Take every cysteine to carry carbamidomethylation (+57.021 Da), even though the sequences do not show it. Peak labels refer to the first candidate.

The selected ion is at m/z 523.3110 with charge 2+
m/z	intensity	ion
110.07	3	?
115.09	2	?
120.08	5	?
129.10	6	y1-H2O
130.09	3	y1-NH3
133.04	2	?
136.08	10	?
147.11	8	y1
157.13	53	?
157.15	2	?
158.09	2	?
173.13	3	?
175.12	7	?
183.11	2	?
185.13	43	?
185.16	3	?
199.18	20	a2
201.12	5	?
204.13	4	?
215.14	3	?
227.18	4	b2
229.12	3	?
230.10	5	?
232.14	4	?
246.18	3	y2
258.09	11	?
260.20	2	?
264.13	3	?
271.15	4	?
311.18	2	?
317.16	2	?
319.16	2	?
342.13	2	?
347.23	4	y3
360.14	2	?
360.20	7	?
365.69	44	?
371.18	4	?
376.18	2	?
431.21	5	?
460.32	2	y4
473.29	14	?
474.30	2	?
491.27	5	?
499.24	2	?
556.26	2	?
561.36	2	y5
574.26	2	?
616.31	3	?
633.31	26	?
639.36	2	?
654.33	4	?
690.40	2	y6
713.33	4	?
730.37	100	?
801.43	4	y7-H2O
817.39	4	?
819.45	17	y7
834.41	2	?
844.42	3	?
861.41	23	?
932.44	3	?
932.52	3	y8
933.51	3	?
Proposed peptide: IIEETLTVK (probable, 90%)
PTMs: none | Formula: C47H84N10O16 | Explained intensity: 15% | Protein: Arp2/3 complex 34 kDa subunit (A0A8R1WKH7) | Location: 10-18 | Taxon: Bombyx mori | Precursor neutral mass: 1044.607 Da
Probable co-eluting peptide: AIMPCIQGR, 2+, precursor 523.27. Ions: y1 175.12, b2 185.13, y2 232.14, y3 360.20, y4 473.29, y5 633.31, y6 730.37, y7 861.41

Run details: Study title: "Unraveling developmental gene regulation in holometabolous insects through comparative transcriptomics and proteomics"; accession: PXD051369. Material from Bombyx mori was analysed. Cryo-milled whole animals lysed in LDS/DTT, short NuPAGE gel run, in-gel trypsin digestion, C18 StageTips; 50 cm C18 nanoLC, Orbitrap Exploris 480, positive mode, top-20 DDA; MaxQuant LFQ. Conditions of this sample: material: whole animal; time: pupa, day 3 post-pupation; stage: pupa. Proteins were cut into peptides with trypsin. Acquired on Orbitrap Exploris 480 with HCD.